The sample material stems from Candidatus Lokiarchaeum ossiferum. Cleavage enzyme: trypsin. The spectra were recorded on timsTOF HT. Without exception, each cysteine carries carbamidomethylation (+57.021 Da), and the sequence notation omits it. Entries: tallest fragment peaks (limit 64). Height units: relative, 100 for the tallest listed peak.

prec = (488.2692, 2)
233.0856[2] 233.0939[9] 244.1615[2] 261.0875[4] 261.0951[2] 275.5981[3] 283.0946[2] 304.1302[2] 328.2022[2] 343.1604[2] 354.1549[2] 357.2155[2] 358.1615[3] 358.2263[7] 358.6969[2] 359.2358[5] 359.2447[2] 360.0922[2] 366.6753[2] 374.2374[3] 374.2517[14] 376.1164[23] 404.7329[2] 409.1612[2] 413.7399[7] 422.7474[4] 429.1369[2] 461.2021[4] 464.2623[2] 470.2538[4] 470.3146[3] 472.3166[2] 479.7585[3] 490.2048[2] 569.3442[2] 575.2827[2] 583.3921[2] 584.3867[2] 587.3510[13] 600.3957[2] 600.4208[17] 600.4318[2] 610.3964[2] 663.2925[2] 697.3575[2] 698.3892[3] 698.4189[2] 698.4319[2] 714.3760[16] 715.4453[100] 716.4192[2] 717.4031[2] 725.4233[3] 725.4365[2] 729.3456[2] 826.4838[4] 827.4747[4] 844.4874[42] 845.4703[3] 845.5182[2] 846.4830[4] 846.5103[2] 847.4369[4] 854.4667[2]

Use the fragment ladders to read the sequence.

Precursor m/z 488.2692, charge 2+, neutral mass 974.524 Da.

The y ions, taken from the C-terminus, build up from water plus a proton (19.018):
y 374.2517: +355.2339 = residues left unassigned
y 600.4208: +226.1691 = tentatively L/I + L/I
y 715.4453: +115.0245 = D
y 844.4874: +129.0421 = E
The gap from the last y ion to the whole peptide (MH+) is 131.04, which corresponds to M

b series, N-terminal end first, starting from the mass of a proton (1.007):
b2 261.0875: +260.0802 = possibly E + M (order not shown)
b3 376.1164: +115.0289 = D

Together the steps give MED[gap 226.1691][gap 355.2339], with each open stretch written as its mass.

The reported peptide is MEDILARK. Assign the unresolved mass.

- IL: calculated 226.168, observed 226.1691
- ARK: calculated 355.233, observed 355.2339
The whole peptide comes to 974.522 Da, against 974.524 measured.

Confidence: 0.95
Fragment annotation: 233.09 a2; 261.09 b2; 358.16 int EDI; 358.23 y6++; 374.25 y3; 376.12 b3; 413.74 y7-H2O++; 422.75 y7++; 479.76 precursor-NH3++; 583.39 y5-NH3; 600.42 y5; 698.42 y6-NH3; 715.45 y6; 826.48 y7-H2O; 844.49 y7